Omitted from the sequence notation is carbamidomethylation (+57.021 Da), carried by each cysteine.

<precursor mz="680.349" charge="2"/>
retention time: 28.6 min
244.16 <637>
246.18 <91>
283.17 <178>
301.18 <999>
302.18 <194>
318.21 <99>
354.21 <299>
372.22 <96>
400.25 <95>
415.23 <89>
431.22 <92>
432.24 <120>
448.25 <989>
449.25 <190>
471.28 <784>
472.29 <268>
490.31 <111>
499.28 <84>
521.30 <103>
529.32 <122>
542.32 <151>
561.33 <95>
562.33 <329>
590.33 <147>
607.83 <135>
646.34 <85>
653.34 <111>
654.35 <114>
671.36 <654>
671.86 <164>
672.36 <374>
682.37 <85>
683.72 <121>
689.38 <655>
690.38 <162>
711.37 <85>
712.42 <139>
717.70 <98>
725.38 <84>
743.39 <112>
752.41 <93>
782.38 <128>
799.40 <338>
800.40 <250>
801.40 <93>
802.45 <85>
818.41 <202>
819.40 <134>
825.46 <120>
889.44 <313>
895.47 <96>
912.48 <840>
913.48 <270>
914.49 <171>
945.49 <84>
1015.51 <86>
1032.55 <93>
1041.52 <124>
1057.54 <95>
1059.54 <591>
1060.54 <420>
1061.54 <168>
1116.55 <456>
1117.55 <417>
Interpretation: DGKAVAEQLFGPQ, high
PTMs: none
Calculated mass: 1358.6830 Da
Intensity explained: 64%
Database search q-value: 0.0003
Source protein: Retinaldehyde-binding protein 1 (RLBP1, P12271)
Protein positions: 297-309
Taxon: Homo sapiens
Neutral mass: 1358.683 Da
Specificity: one end was not made by the enzyme
Identified fragments:
244.16 <637> "y2"
246.18 <91> "unknown"
283.17 <178> "b3-H2O or y3-H2O"
301.18 <999> "y3 or b3"
302.18 <194> "unknown"
318.21 <99> "unknown"
354.21 <299> "b4-H2O"
372.22 <96> "b4"
400.25 <95> "unknown"
415.23 <89> "unknown"
431.22 <92> "y4-NH3"
432.24 <120> "unknown"
448.25 <989> "y4"
449.25 <190> "y4 iso1"
471.28 <784> "b5"
472.29 <268> "b5 iso1"
490.31 <111> "unknown"
499.28 <84> "unknown"
521.30 <103> "unknown"
529.32 <122> "unknown"
542.32 <151> "b6"
561.33 <95> "y5"
562.33 <329> "unknown"
590.33 <147> "unknown"
607.83 <135> "unknown"
646.34 <85> "unknown"
653.34 <111> "b7-H2O"
654.35 <114> "b7-NH3"
671.36 <654> "unknown"
671.86 <164> "unknown"
672.36 <374> "unknown"
682.37 <85> "unknown"
683.72 <121> "unknown"
689.38 <655> "y6"
690.38 <162> "y6 iso1"
711.37 <85> "unknown"
712.42 <139> "unknown"
717.70 <98> "unknown"
725.38 <84> "unknown"
743.39 <112> "unknown"
752.41 <93> "unknown"
782.38 <128> "b8-NH3"
799.40 <338> "b8"
800.40 <250> "unknown"
801.40 <93> "unknown"
802.45 <85> "unknown"
818.41 <202> "y7"
819.40 <134> "y7 iso1"
825.46 <120> "unknown"
889.44 <313> "y8"
895.47 <96> "b9-NH3"
912.48 <840> "b9"
913.48 <270> "b9 iso1"
914.49 <171> "unknown"
945.49 <84> "unknown"
1015.51 <86> "unknown"
1032.55 <93> "unknown"
1041.52 <124> "b10-H2O or y10-H2O"
1057.54 <95> "unknown"
1059.54 <591> "y10"
1060.54 <420> "y10 iso1"
1061.54 <168> "unknown"
1116.55 <456> "b11"
1117.55 <417> "unknown"

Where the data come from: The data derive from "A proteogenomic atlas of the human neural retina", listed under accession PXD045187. The sample is from Homo sapiens. Proteogenomic atlas of the healthy human neural retina, combining long-read RNA sequencing, whole-genome sequencing and shotgun proteomics to find novel transcript and protein isoforms. Neural retina from three donors without visual impairment was digested with several proteases to maximise coverage and searched against a custom database of predicted novel open reading frames. The sample: material: neural retina; clinical group: healthy (no visual impairment). The proteins had been digested by chymotrypsin. MS instrument: timsTOF Pro 2. Fragment m/z values are accurate only to about 0.5.